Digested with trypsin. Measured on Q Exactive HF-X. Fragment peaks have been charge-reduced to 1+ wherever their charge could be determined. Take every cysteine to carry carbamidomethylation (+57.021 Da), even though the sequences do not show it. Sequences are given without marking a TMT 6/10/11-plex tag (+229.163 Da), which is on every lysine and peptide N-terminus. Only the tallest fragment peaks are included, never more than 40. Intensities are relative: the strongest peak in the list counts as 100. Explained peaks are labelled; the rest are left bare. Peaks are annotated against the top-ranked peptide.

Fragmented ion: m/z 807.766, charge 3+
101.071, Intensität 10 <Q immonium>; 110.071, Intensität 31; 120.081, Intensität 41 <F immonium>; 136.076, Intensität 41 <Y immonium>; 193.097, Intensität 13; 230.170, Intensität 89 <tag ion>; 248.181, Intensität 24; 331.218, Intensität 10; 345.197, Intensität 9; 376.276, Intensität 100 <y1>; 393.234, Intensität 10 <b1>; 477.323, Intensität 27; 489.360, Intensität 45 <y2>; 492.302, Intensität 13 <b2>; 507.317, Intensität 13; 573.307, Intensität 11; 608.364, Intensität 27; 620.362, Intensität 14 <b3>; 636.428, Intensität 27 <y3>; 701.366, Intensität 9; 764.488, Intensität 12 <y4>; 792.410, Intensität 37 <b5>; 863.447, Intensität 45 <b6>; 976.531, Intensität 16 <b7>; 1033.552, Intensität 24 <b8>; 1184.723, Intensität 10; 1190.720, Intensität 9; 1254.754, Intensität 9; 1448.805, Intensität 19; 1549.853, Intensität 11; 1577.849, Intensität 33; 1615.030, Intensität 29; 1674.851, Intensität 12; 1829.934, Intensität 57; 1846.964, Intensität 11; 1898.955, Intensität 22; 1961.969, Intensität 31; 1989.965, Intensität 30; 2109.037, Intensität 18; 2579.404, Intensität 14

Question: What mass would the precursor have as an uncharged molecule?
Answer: Applying (m/z − 1.00728) × 3 yields 2420.276 Da.

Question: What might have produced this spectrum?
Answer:
#1 YVQGDAIGYEGFQQFLK [0.99]